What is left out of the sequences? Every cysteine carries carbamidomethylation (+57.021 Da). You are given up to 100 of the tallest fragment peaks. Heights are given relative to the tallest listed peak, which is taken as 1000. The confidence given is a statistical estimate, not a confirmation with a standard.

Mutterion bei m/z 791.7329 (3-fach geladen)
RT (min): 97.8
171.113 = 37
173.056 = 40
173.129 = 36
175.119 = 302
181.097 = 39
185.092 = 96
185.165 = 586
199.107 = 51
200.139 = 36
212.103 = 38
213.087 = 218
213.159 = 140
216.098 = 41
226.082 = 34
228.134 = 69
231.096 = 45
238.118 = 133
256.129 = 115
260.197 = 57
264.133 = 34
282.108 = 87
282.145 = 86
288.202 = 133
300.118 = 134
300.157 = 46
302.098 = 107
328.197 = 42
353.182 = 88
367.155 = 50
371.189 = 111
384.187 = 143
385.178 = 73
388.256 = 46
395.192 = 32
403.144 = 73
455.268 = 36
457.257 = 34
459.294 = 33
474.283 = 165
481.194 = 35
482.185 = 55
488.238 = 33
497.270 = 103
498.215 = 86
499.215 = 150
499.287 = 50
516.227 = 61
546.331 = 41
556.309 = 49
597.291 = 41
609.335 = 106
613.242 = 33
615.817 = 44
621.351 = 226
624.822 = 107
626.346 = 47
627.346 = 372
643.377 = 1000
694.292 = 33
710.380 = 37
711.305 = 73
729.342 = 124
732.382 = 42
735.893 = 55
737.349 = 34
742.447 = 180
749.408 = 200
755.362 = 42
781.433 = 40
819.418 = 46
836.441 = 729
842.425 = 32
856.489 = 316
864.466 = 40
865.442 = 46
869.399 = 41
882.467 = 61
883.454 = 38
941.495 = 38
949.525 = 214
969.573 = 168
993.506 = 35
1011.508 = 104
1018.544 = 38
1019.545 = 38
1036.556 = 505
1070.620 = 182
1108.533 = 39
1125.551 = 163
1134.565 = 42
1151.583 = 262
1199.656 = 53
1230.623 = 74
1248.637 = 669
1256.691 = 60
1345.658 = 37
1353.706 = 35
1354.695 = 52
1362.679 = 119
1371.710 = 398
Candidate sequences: {"GAKPTTAPGTENPDSLSQFWIR": "99%"}
Mods: none
Formula: C105H161N29O34
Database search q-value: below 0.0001
Protein's organism: Cupriavidus metallidurans
Fragment assignments: {"171.113": "int(PT-CO)", "175.119": "y1", "181.097": "int(PT-H2O)", "185.092": "int(PD-CO)", "199.107": "int(PT)", "200.139": "int(AK)", "212.103": "int(NP)", "213.087": "int(PD)", "216.098": "int(SQ)", "228.134": "b5 2+", "231.096": "int(TE)", "238.118": "int(PGT-H2O)", "256.129": "int(PGT)", "282.108": "int(PDS-H2O)", "282.145": "int(PTT-H2O)", "288.202": "y2", "300.118": "int(PDS)", "300.157": "int(PTT)", "457.257": "y3-NH3", "474.283": "y3", "499.215": "int(PGTEN)", "556.309": "b6", "609.335": "b7-H2O", "615.817": "y10-H2O 2+", "621.351": "y4", "624.822": "y10 2+", "627.346": "b7", "732.382": "y5-NH3", "749.408": "y5", "819.418": "y6-NH3", "836.441": "y6", "865.442": "b10-NH3", "882.467": "b10", "949.525": "y7", "993.506": "b11-H2O", "1011.508": "b11", "1018.544": "y8-H2O", "1019.545": "y8-H2O isotope", "1036.556": "y8", "1108.533": "b12-NH3", "1125.551": "b12", "1134.565": "y9-NH3", "1151.583": "y9", "1230.623": "y10-H2O", "1248.637": "y10", "1345.658": "y11-NH3", "1362.679": "y11"}

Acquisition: The sample is from Cupriavidus metallidurans CH34. Sample details: medium: Tris-buffered mineral salt medium with sodium gluconate. The digestion used trypsin. Measured on Orbitrap Exploris 480 (HCD).